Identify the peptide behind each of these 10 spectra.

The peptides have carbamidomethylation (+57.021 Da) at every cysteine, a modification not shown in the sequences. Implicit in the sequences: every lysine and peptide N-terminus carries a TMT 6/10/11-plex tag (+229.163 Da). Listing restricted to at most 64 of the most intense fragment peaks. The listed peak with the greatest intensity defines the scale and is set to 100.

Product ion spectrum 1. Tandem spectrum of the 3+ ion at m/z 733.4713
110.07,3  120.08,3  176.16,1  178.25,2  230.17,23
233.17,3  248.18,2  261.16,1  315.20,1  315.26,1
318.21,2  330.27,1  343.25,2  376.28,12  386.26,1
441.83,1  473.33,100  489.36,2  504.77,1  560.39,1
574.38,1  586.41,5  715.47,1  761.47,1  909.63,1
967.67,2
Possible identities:
1. IKPLGPM[Oxidation]LLNGLTK 90%
Annotated peaks:
y(1): 376.28
y(5): 761.47
b(1): 343.25
b(5): 967.67
a(1): 315.26
cleaved tag: 230.17

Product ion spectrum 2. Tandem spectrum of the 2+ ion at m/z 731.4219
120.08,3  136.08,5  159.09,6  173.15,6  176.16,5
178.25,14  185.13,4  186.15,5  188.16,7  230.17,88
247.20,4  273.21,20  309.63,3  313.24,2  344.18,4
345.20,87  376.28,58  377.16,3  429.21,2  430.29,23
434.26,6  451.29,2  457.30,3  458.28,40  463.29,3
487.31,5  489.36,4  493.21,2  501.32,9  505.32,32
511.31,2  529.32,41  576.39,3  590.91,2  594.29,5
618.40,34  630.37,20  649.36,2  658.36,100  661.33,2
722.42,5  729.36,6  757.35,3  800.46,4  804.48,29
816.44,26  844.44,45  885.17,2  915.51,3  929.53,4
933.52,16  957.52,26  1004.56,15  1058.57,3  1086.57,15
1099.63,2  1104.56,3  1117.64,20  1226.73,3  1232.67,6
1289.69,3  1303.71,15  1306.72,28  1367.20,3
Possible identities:
1. DLAEWLEK 99%
Annotated peaks:
y(1): 376.28
y(2): 505.32
y(3): 618.40
y(4): 804.48
y(5): 933.52
y(6): 1004.56
y(7): 1117.64
b(1): 345.20
b(2): 458.28
b(3): 529.32
b(4): 658.36
b(5): 844.44
b(6): 957.52
b(7): 1086.57
y(2)-H2O: 487.31
y(5)-H2O: 915.51
y(7)-H2O: 1099.63
b(3)-H2O: 511.31
a(2): 430.29
a(3): 501.32
a(4): 630.37
a(5): 816.44
a(6): 929.53
a(7): 1058.57
prec-H2O²⁺: 722.42
LA internal: 185.13
imm. W: 159.09
cleaved tag: 230.17

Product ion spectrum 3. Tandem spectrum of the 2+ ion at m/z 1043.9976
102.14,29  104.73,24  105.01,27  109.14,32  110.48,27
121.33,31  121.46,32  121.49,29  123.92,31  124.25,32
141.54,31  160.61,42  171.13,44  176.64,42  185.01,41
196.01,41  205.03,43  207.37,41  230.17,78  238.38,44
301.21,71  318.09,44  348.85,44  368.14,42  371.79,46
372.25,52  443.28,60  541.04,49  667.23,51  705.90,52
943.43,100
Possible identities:
1. AAAVSEAEADFYEQNSR 90%
Annotated peaks:
y(7): 943.43
b(1): 301.21
b(2): 372.25
b(3): 443.28
cleaved tag: 230.17

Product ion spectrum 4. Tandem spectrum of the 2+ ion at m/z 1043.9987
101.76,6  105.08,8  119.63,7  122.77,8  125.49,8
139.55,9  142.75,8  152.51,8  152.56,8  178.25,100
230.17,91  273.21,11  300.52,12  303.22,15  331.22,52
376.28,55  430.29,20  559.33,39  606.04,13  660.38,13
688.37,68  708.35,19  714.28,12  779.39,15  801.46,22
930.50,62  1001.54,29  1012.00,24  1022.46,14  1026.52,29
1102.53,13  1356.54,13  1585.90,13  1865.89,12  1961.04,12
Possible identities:
1. TVEEIEACM[Oxidation]AGCDK 99%
Annotated peaks:
y(1): 376.28
y(4): 708.35
y(5): 779.39
b(1): 331.22
b(2): 430.29
b(3): 559.33
b(4): 688.37
b(5): 801.46
b(6): 930.50
b(7): 1001.54
y(7)-CH4SO: 1022.46
a(1): 303.22
a(4): 660.38
prec-CH4SO²⁺: 1012.00
cleaved tag: 230.17

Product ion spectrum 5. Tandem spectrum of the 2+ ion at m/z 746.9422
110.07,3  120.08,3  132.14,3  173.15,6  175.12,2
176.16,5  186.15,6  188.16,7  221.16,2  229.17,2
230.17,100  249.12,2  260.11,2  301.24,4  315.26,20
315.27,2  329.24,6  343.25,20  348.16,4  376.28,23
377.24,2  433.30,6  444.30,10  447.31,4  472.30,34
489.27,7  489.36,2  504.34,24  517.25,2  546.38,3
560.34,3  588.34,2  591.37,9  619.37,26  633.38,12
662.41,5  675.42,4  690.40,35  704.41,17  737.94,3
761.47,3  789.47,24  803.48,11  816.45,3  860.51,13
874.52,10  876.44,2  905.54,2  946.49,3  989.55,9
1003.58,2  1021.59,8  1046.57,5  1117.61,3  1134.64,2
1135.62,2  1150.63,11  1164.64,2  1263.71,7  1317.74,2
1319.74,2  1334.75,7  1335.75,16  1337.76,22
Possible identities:
1. IEFAVAEGAK 99%
Annotated peaks:
y(1): 376.28
y(2): 447.31
y(3): 504.34
y(4): 633.38
y(5): 704.41
y(6): 803.48
y(7): 874.52
y(8): 1021.59
y(9): 1150.63
b(1): 343.25
b(2): 472.30
b(3): 619.37
b(4): 690.40
b(5): 789.47
b(6): 860.51
b(7): 989.55
b(8): 1046.57
b(9): 1117.61
y(8)-H2O: 1003.58
a(1): 315.26
a(2): 444.30
a(3): 591.37
a(4): 662.41
a(5): 761.47
prec-H2O²⁺: 737.94
EFA internal: 348.16
imm. F: 120.08
cleaved tag: 230.17

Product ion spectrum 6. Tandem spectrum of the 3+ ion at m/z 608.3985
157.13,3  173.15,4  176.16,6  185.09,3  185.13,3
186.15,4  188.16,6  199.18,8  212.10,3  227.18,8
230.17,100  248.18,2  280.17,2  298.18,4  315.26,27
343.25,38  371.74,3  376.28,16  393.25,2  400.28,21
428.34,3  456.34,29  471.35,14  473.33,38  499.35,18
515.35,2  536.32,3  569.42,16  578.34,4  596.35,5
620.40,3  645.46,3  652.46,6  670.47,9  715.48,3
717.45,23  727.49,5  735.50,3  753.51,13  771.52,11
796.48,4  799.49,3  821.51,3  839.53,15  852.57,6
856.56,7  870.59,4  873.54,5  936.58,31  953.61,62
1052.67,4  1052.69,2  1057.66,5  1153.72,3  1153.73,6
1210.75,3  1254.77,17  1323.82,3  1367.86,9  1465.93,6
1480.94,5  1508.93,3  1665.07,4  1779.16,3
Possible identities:
1. ILITTVPPNLRK 99%
Annotated peaks:
y(1): 376.28
y(3): 645.46
y(5): 856.56
y(6): 953.61
y(7): 1052.67
y(8): 1153.73
y(9): 1254.77
y(10): 1367.86
y(11): 1480.94
b(1): 343.25
b(2): 456.34
b(3): 569.42
b(4): 670.47
b(5): 771.52
b(6): 870.59
y(2)-NH3: 515.35
y(4)-NH3²⁺: 371.74
y(5)-NH3: 839.53
y(6)-NH3: 936.58
b(4)-H2O: 652.46
b(5)-H2O: 753.51
b(6)-H2O: 852.57
a(1): 315.26
a(2): 428.34
LI-CO internal: 199.18
PN internal: 212.10
LI internal: 227.18
TVP-H2O internal: 280.17
TVP internal: 298.18
PPNLR internal: 578.34
cleaved tag: 230.17

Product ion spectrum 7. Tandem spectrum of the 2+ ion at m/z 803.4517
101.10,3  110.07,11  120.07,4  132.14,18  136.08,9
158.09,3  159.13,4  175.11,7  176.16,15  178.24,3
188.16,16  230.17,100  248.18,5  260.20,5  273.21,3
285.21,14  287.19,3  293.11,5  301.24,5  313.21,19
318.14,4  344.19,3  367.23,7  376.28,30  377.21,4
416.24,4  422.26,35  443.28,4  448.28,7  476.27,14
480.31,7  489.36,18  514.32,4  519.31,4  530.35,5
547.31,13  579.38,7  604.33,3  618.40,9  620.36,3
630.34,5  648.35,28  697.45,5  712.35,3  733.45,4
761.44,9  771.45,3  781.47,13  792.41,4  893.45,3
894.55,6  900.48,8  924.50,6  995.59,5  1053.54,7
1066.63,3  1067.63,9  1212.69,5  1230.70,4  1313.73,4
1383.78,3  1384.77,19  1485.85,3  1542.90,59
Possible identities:
1. M[Oxidation]YATIYELK 99%
Annotated peaks:
y(1): 376.28
y(2): 489.36
y(3): 618.40
y(4): 781.47
y(5): 894.55
y(6): 995.59
y(7): 1066.63
b(1): 377.21
b(4): 712.35
b(2)-CH4SO: 476.27
b(3)-CH4SO: 547.31
b(4)-CH4SO: 648.35
b(5)-CH4SO: 761.44
b(6)-CH4SO: 924.50
b(7)-CH4SO: 1053.54
prec-CH4SO²⁺: 771.45
imm. Y: 136.08
cleaved tag: 230.17

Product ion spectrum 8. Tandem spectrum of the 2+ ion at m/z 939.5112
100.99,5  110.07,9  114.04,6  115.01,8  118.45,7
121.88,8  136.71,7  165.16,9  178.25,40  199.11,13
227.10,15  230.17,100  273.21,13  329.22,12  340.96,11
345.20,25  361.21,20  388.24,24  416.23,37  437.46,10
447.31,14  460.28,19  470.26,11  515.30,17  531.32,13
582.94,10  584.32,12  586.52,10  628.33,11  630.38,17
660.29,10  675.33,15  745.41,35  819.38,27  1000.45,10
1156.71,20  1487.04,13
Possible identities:
1. DAVCSGVTGAANVAK 90%
Annotated peaks:
y(2): 447.31
b(1): 345.20
b(2): 416.23
b(3): 515.30
b(4): 675.33
b(6): 819.38
a(2): 388.24
cleaved tag: 230.17

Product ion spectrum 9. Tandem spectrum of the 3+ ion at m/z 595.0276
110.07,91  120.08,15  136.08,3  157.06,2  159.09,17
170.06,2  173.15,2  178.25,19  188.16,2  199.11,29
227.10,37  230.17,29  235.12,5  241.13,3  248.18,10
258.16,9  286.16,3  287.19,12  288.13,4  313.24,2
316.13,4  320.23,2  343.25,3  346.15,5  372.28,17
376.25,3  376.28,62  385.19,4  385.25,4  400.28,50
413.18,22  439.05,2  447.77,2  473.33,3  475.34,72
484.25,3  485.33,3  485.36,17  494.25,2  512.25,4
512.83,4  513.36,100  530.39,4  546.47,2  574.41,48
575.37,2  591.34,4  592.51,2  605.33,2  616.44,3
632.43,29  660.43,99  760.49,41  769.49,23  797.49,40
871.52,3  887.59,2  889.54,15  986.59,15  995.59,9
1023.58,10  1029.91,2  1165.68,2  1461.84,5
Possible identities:
1. GLLFHPEWVVK 99%
Annotated peaks:
y(1): 376.28
y(2): 475.34
y(3): 574.41
y(4): 760.49
y(5): 889.54
y(6): 986.59
b(1): 287.19
b(2): 400.28
b(3): 513.36
b(4): 660.43
b(5): 797.49
b(6)²⁺: 447.77
b(7): 1023.58
b(8)²⁺: 605.33
y(5)-H2O: 871.52
a(2): 372.28
a(3): 485.36
a(4): 632.43
a(5): 769.49
a(7): 995.59
PE-CO internal: 199.11
PE internal: 227.10
HP internal: 235.12
WV-CO internal: 258.16
WV internal: 286.16
EW-CO internal: 288.13
EW internal: 316.13
PEW internal: 413.18
PEWV internal: 512.25
imm. H: 110.07
imm. F: 120.08
imm. W: 159.09
cleaved tag: 230.17

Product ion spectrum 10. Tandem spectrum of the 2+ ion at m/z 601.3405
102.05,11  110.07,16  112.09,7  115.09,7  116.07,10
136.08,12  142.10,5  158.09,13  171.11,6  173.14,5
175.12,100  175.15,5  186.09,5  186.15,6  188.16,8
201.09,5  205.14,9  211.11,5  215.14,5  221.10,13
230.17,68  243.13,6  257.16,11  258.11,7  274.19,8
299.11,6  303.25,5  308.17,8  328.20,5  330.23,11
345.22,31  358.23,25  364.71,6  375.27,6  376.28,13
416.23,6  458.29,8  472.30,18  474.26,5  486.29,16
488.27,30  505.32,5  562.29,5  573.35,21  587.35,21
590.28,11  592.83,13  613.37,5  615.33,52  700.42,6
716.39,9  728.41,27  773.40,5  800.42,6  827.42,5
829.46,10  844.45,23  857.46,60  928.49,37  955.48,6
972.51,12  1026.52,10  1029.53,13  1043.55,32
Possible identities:
1. QQELEAVR 99%
Annotated peaks:
y(1): 175.12
y(2): 274.19
y(3): 345.22
y(4): 474.26
y(5): 587.35
y(6): 716.39
y(7): 844.45
b(1): 358.23
b(2): 486.29
b(3): 615.33
b(4): 728.41
b(5): 857.46
b(6): 928.49
y(1)-NH3: 158.09
y(2)-NH3: 257.16
y(3)-NH3: 328.20
y(7)-NH3: 827.42
a(1): 330.23
a(2): 458.29
a(4): 700.42
a(5): 829.46
prec-NH3²⁺: 592.83
EA internal: 201.09
EL-CO internal: 215.14
EL internal: 243.13
QE internal: 258.11
imm. E: 102.05
imm. R-NH3: 112.09
cleaved tag: 230.17

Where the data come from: The sample material stems from Homo sapiens. The study measures time-resolved protein secretion of the hepatocyte cell lines HepG2 and HepaRG after acute-phase stimulation with IL1b or IL6, using short serum-free collection windows over several days. It also tests ADAM and matrix metalloprotease inhibitors, such as TAPI-0, for their effect on cell surface shedding. Samples were multiplexed with TMT labels. Proteolysis: trypsin. Spectrometer: Q Exactive.